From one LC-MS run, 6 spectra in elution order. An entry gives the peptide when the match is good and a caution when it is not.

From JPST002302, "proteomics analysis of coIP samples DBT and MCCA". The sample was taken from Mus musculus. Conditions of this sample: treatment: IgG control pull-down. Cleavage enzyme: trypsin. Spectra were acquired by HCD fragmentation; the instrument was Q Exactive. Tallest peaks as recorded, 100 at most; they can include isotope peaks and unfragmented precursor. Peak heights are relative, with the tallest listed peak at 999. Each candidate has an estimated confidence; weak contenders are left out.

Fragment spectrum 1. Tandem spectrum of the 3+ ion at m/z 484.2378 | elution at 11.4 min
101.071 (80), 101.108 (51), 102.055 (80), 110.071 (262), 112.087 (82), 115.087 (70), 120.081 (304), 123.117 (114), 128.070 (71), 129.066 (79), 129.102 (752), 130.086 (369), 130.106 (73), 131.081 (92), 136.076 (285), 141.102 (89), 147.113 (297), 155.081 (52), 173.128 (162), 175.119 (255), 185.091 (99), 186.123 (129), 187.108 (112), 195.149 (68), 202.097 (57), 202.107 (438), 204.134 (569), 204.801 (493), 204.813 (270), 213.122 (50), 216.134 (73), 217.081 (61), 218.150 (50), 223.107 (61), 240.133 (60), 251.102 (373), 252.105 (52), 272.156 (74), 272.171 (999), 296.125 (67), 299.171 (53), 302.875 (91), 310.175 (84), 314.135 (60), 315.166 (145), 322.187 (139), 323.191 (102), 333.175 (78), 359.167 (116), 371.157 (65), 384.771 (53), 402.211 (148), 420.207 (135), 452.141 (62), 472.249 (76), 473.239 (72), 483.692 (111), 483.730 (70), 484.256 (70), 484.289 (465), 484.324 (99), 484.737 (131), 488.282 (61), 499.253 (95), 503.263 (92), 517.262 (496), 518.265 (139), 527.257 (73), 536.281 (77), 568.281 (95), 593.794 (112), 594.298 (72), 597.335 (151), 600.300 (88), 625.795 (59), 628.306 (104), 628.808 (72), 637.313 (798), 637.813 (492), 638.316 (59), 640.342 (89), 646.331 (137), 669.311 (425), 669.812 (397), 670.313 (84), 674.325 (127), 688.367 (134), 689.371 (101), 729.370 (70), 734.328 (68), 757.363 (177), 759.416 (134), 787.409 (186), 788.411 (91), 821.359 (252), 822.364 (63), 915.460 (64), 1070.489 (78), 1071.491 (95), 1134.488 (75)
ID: ISN(+0.98)RPAFM(+15.99)PSEGK (confidence 99%)
Precursor neutral mass: 1449.692 Da
Fragment annotation: 101.108 is K immonium | 102.055 is E immonium | 112.087 is R-NH3 immonium | 120.081 is F immonium | 129.102 is y1-H2O | 130.086 is y1-NH3 | 130.106 is y1-H2O isotope | 147.113 is y1 | 173.128 is a2 | 186.123 is y2-H2O | 187.108 is y2-NH3 | 202.097 is y4-NH3²⁺ | 204.134 is y2 | 296.125 is int. PSE-H2O | 314.135 is int. PSE | 315.166 is y3-H2O | 333.175 is y3 | 359.167 is int. SN(+0.98)R | 371.157 is int. PSEG | 420.207 is y4 | 472.249 is b4 | 499.253 is y5-H2O | 517.262 is y5 | 518.265 is y5 isotope | 536.281 is y10-CH4SO²⁺ | 568.281 is y10²⁺ | 593.794 is y11-CH4SO²⁺ | 594.298 is y11-CH4SO²⁺ isotope | 600.300 is y6-CH4SO | 625.795 is y11²⁺ | 637.313 is y12-CH4SO²⁺ | 637.813 is y12-CH4SO²⁺ isotope | 638.316 is y12-CH4SO²⁺ 2nd isotope | 640.342 is b6 | 669.311 is y12²⁺ | 669.812 is y12²⁺ isotope | 670.313 is y12²⁺ 2nd isotope | 759.416 is a7 | 787.409 is b7 | 788.411 is b7 isotope | 915.460 is y9-CH4SO

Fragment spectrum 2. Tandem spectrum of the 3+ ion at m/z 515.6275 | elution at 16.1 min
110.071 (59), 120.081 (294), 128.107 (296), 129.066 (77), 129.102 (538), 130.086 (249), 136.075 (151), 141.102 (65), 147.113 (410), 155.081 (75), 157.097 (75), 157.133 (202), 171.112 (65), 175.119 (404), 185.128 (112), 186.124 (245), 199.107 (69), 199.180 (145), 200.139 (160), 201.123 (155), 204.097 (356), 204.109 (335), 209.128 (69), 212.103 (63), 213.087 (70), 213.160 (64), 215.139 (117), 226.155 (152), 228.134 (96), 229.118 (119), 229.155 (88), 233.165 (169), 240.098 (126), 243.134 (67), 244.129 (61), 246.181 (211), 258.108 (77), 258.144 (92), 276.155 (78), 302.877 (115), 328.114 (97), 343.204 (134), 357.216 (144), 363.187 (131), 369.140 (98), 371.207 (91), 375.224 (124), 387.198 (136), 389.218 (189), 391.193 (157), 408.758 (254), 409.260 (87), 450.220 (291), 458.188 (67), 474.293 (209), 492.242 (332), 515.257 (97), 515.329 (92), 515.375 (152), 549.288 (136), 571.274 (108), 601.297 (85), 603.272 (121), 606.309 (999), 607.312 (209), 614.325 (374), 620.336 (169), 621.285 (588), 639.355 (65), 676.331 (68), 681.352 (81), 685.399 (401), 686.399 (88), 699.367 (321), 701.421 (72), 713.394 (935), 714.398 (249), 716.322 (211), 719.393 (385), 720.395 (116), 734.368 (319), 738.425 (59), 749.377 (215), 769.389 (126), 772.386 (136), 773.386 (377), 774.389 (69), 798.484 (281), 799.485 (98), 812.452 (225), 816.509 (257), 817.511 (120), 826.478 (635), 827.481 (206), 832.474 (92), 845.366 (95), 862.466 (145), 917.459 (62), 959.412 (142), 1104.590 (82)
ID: TTRPTGVLLGVSSQ(+0.98)K (confidence 99%)
Precursor neutral mass: 1543.861 Da
Fragment annotation: 129.102 is y1-H2O | 130.086 is y1-NH3 | 147.113 is y1 | 244.129 is int. GVS | 258.144 is y2-H2O | 276.155 is y2 | 357.216 is int. LGVS | 363.187 is y3 | 450.220 is y4 | 549.288 is y5 | 606.309 is y6 | 607.312 is y6 isotope | 614.325 is b6 | 685.399 is a7 | 686.399 is a7 isotope | 713.394 is b7 | 714.398 is b7 isotope | 719.393 is y7 | 720.395 is y7 isotope | 798.484 is a8 | 799.485 is a8 isotope | 826.478 is b8 | 827.481 is b8 isotope | 832.474 is y8

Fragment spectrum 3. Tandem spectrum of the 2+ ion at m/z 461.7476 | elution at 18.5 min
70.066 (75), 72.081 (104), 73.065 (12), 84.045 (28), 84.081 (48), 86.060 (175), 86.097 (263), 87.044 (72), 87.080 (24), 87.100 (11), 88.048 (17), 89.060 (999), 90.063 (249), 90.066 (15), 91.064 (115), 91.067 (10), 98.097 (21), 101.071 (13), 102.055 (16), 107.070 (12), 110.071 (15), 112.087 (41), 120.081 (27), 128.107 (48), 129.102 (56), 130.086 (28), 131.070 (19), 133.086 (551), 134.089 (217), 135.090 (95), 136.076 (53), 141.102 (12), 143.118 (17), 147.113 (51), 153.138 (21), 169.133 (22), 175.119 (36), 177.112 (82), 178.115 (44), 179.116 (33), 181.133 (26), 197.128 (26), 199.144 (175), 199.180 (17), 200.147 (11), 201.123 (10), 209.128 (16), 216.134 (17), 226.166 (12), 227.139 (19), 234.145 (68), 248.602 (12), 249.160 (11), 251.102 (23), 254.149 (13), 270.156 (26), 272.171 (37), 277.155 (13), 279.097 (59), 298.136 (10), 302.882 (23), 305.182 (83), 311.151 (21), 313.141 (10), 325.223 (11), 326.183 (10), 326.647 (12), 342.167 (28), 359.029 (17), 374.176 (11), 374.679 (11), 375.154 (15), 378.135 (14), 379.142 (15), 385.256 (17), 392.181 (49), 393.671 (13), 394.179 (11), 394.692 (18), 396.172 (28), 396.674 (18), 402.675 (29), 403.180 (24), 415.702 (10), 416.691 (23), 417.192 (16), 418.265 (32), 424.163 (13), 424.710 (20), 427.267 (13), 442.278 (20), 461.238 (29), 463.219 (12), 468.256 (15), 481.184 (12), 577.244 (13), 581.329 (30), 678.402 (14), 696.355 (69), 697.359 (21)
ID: (+42.01)-ALDYIASK (confidence 75%)
Precursor neutral mass: 921.481 Da
Fragment annotation: 84.081 is K-NH3 immonium | 86.060 is a1 | 86.097 is L/I immonium | 87.100 is L/I immonium isotope | 129.102 is y1-H2O | 130.086 is y1-NH3 | 136.076 is Y immonium | 147.113 is y1 | 199.144 is a2 | 200.147 is a2 isotope | 201.123 is y4-NH3²⁺ | 209.128 is b2-H2O | 216.134 is y2-H2O | 227.139 is b2 | 234.145 is y2 | 305.182 is y3 | 342.167 is b3 | 392.181 is int. LDY | 418.265 is y4 | 463.219 is int. DYIA | 581.329 is y5 | 696.355 is y6 | 697.359 is y6 isotope

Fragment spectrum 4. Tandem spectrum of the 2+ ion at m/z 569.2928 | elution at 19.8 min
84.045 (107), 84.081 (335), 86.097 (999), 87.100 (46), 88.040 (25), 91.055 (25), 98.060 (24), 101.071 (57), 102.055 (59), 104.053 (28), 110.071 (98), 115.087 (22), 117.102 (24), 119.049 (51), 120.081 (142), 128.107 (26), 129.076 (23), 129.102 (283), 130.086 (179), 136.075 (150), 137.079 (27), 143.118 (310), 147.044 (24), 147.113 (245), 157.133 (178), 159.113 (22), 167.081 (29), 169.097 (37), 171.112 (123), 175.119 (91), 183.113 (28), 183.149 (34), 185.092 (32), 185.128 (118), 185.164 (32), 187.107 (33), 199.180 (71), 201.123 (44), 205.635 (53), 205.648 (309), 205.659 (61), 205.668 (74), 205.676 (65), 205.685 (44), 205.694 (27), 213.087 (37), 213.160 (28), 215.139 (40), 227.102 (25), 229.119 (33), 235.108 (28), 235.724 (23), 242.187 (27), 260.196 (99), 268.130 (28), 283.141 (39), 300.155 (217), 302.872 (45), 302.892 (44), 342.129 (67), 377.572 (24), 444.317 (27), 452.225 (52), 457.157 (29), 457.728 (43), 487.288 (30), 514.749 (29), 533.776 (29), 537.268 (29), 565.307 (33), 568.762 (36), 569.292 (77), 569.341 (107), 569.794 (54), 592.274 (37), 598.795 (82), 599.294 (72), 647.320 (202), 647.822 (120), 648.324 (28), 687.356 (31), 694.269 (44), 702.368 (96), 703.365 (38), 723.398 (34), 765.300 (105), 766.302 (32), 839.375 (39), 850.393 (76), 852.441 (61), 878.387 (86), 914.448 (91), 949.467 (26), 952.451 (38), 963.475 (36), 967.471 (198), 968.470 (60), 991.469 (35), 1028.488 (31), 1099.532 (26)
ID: AVDEAADALLK and a sodium ion in place of a proton (+21.982 Da), position not fixed by the fragments (confidence 90%)
Precursor neutral mass: 1136.571 Da
Fragment annotation: 84.045 is E-H2O immonium | 84.081 is K-NH3 immonium | 86.097 is L/I immonium | 87.100 is L/I immonium isotope | 88.040 is D immonium | 102.055 is E immonium | 129.102 is y1-H2O | 130.086 is y1-NH3 | 143.118 is a2 | 147.113 is y1 | 171.112 is b2 | 242.187 is y2-H2O | 260.196 is y2 | 268.130 is b3-H2O | 444.317 is y4 | 533.776 is y10²⁺ | 569.292 is precursor²⁺ | 569.794 is precursor²⁺ isotope | 694.269 is b7 | 723.398 is y7 | 765.300 is b8 | 766.302 is b8 isotope | 850.393 is a9 | 852.441 is y8 | 878.387 is b9 | 949.467 is y9-H2O | 963.475 is a10 | 967.471 is y9 | 968.470 is y9 isotope | 991.469 is b10

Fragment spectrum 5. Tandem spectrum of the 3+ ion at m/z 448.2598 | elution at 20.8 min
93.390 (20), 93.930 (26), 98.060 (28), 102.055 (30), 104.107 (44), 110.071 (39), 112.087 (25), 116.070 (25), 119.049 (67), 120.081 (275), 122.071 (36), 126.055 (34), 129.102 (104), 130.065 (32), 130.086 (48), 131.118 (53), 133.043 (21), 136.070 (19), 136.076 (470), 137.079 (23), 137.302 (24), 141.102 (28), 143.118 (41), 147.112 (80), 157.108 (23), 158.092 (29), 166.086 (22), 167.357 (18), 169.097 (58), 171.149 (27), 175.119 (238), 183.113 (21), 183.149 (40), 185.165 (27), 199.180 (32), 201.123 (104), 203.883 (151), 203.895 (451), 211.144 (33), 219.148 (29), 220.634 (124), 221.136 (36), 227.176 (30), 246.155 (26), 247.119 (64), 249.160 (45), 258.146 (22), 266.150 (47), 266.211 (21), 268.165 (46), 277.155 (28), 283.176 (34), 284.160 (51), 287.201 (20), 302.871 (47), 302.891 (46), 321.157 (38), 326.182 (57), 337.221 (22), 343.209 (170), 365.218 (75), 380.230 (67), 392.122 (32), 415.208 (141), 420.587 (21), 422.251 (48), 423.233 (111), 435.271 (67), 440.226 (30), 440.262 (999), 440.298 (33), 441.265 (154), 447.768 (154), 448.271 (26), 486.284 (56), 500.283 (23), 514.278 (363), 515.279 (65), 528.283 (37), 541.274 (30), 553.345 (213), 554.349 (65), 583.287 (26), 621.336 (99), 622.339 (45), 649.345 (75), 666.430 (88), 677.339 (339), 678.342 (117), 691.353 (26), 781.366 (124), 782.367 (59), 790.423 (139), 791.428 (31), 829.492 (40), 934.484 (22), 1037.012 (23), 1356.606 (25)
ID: (+26.02)-HPPAVYVLPPAR (confidence 80%)
Precursor neutral mass: 1341.758 Da
Fragment annotation: 110.071 is H immonium | 112.087 is R-NH3 immonium | 136.076 is Y immonium | 137.079 is Y immonium isotope | 157.108 is y1-H2O | 158.092 is y1-NH3 | 175.119 is y1 | 220.634 is y4²⁺ | 221.136 is y4²⁺ isotope | 246.155 is y2 | 266.150 is int. PPA | 268.165 is int. PAV | 326.182 is y3-NH3 | 343.209 is y3 | 365.218 is int. PPAV | 422.251 is y4-H2O | 423.233 is y4-NH3 | 440.262 is y4 | 441.265 is y4 isotope | 528.283 is int. PPAVY | 553.345 is y5 | 554.349 is y5 isotope | 691.353 is b6 | 790.423 is b7 | 791.428 is b7 isotope

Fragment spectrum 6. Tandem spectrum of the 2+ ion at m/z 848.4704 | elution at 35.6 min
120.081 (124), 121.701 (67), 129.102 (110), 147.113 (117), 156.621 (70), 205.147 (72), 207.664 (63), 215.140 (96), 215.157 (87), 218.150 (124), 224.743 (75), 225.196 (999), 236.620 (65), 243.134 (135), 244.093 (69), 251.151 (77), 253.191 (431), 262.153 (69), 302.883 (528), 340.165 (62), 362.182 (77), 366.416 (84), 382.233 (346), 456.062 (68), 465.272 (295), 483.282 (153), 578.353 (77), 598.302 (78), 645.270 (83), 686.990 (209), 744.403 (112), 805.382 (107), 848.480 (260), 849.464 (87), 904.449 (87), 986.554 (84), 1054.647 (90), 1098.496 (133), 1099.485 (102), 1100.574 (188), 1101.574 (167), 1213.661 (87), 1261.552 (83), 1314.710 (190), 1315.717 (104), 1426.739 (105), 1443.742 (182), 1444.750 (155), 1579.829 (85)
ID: (+26.02)-LLETIDQLHLEFAK (confidence 80%)
Precursor neutral mass: 1694.926 Da
Fragment annotation: 120.081 is F immonium | 129.102 is y1-H2O | 147.113 is y1 | 215.140 is int. TI | 218.150 is y2 | 225.196 is a2 | 243.134 is int. LE | 244.093 is int. DQ | 251.151 is int. LH | 253.191 is b2 | 382.233 is b3 | 465.272 is b4-H2O | 483.282 is b4 | 578.353 is b5-H2O | 744.403 is y6 | 1100.574 is y9 | 1101.574 is y9 isotope | 1213.661 is y10 | 1314.710 is y11 | 1315.717 is y11 isotope | 1443.742 is y12 | 1444.750 is y12 isotope